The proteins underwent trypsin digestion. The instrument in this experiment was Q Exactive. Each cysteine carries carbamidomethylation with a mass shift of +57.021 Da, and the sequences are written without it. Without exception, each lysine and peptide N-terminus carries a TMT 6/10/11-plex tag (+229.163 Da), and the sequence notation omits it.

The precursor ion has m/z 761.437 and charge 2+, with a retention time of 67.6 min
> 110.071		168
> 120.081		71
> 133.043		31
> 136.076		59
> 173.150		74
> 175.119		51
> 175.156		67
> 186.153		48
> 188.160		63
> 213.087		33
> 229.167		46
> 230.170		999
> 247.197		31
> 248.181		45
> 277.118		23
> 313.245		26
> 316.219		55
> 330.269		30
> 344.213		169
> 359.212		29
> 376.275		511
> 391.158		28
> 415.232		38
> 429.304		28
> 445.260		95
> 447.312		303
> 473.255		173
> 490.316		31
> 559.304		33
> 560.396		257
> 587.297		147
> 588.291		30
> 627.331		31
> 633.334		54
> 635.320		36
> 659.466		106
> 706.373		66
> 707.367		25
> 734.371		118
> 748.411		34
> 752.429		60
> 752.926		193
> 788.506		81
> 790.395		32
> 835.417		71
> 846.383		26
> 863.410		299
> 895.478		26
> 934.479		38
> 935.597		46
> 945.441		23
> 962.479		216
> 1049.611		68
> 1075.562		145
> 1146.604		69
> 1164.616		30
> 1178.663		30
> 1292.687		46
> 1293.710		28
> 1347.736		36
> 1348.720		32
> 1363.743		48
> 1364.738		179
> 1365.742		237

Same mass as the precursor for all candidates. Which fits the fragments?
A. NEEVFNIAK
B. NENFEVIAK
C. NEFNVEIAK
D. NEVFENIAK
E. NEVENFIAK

B fits best. For the b and y ions, the match counts are 10 for A, 15 for B, 12 for C, 10 for D and 10 for E.

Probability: 99%
Annotation: 230.170 = intact tag, 376.275 = y(1), 447.312 = y(2), 863.410 = b(5), 560.396 = y(3), 962.479 = b(6), 752.926 = parent-NH3++, 473.255 = b(2), 344.213 = b(1), 587.297 = b(3), 1075.562 = b(7), 734.371 = b(4), 659.466 = y(4), 445.260 = a(2), 788.506 = y(5), 120.081 = imm. F, 835.417 = a(5), 1146.604 = b(8), 1049.611 = y(7), 706.373 = a(4), 752.429 = parent-H2O++, 316.219 = a(1), 934.479 = a(6), 559.304 = a(3), 1178.663 = y(8), 429.304 = y(2)-H2O, 391.158 = int. ENF, 846.383 = b(5)-NH3, 277.118 = int. FE